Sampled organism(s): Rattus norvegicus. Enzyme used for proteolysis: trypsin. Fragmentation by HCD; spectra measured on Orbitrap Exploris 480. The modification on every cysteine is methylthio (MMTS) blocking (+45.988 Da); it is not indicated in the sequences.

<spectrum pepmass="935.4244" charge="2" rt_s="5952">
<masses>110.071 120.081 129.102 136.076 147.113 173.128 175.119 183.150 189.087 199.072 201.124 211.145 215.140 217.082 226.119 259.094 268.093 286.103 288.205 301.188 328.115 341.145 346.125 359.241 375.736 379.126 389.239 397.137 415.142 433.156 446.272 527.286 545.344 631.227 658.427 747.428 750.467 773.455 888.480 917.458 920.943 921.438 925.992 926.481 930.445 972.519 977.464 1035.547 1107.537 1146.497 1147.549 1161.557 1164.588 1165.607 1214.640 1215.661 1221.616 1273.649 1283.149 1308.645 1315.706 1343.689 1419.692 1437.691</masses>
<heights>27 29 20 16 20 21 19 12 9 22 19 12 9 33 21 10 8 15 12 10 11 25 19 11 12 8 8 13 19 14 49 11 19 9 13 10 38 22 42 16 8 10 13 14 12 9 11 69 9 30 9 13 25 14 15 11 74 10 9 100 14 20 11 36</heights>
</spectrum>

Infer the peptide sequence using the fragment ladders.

Precursor at m/z 935.4244 and 2+, hence neutral mass 1868.834 Da.

From a start of water plus a proton (19.018), the y ions read from the C-terminal end:
y1 175.119: +156.101 = R
y2 288.205: +113.086 = L/I
y3 359.241: +71.036 = A
y4 446.272: +87.031 = S
y5 545.344: +99.072 = V
y6 658.427: +113.083 = L/I
y7 773.455: +115.028 = D
y8 888.480: +115.025 = D
y9 1035.547: +147.067 = F
y10 1164.588: +129.041 = E
y11 1221.616: +57.028 = G
y12 1308.645: +87.029 = S
y13 1437.691: +129.046 = E
The last y ion falls 432.15 short of MH+, which corresponds to an open gap

Beginning at a proton (1.007), read the b ions from the N-terminus:
b2 217.082: +216.075 = maybe D + T, or E + S; order not shown
b4 433.156: +216.074 = maybe D + T, or E + S; order not shown

From these steps alone: (216.075 Da)(216.074 Da)ESGEFDDLVSALR. L is written for L/I.

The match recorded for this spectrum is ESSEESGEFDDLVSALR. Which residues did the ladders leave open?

216.075 Da is ES, whose residues add up to 216.075.
216.074 Da is SE, whose residues add up to 216.075.
Calculated mass 1868.828 Da; observed 1868.834 Da.

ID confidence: confident
Marked peaks: 120.081 [immonium F] | 175.119 [y1] | 189.087 [a2] | 199.072 [b2-H2O] | 217.082 [b2] | 259.094 [int(EE)] | 286.103 [b3-H2O] | 288.205 [y2] | 328.115 [int(SEE-H2O)] | 346.125 [int(SEE)] | 359.241 [y3] | 415.142 [b4-H2O] | 433.156 [b4] | 446.272 [y4] | 545.344 [y5] | 631.227 [b6-H2O] | 658.427 [y6] | 773.455 [y7] | 888.480 [y8] | 1035.547 [y9] | 1164.588 [y10] | 1221.616 [y11] | 1308.645 [y12] | 1419.692 [y13-H2O] | 1437.691 [y13]